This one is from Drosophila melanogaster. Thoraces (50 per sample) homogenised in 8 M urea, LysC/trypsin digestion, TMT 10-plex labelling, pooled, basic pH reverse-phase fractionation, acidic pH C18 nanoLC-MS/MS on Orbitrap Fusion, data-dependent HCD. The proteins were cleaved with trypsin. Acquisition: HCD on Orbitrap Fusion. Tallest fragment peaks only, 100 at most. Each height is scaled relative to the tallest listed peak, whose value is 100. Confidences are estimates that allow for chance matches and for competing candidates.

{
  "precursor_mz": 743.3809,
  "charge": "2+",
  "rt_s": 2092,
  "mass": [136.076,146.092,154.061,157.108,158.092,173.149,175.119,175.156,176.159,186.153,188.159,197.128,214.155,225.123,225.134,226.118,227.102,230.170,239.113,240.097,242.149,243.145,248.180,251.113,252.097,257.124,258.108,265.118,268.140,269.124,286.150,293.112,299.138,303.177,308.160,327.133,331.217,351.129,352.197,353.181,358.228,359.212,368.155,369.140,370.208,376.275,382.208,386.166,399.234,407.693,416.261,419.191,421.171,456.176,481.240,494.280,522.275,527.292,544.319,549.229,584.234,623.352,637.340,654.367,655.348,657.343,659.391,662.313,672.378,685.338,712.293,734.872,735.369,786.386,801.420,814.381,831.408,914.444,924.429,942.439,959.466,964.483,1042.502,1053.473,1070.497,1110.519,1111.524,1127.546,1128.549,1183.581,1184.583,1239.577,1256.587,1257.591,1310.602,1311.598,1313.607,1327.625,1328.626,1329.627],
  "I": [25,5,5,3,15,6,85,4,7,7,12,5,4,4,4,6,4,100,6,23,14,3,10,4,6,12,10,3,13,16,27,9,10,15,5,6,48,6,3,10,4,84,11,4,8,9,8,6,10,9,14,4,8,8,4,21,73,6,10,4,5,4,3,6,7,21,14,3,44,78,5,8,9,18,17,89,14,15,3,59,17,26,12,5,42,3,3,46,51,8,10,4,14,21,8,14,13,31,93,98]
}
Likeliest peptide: [TMT6plex]-EYYEQQLQR - very high
Mods: a TMT 6/10/11-plex tag on the N-terminus; Chemical formula: C63[13C]4H101N16[15N]O21; Theoretical neutral mass: 1484.7462 Da; Precursor error: +0.7 ppm; Explained intensity: 69%; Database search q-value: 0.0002; Residues whose order the peaks leave open: none
Peak identities: Y immonium (136.076), y1-H2O (157.108), y1-NH3 (158.092), y1 (175.119), internal QL-CO (214.155), whole tag (230.170), internal EQ-H2O (240.097), internal QL (242.149), internal QQ (257.124), internal EQ (258.108), internal YE-CO (265.118), y2-NH3 (286.150), internal YE (293.112), internal YY-CO (299.138), y2 (303.177), internal YY (327.133), a1 (331.217), b1 (359.212), internal EQQ-H2O (368.155), internal QQL (370.208), internal EQQ (386.166), y3-NH3 (399.234), y3 (416.261), internal YEQ (421.171), internal YYE (456.176), a2 (494.280), b2 (522.275), y4-NH3 (527.292), y4 (544.319), internal YEQQ (549.229), internal YYEQ (584.234), y5-NH3 (655.348), a3 (657.343), y5 (672.378), b3 (685.338), p-NH3++ (734.872), p-NH3++ M+1 (735.369), a4 (786.386), y6 (801.420), b4 (814.381), a5 (914.444), b5-H2O (924.429), b5 (942.439), y7 (964.483), a6 (1042.502), b6-NH3 (1053.473), b6 (1070.497), y8-NH3 (1110.519), y8-NH3 M+1 (1111.524), y8 (1127.546), y8 M+1 (1128.549), b7 (1183.581), b7 M+1 (1184.583)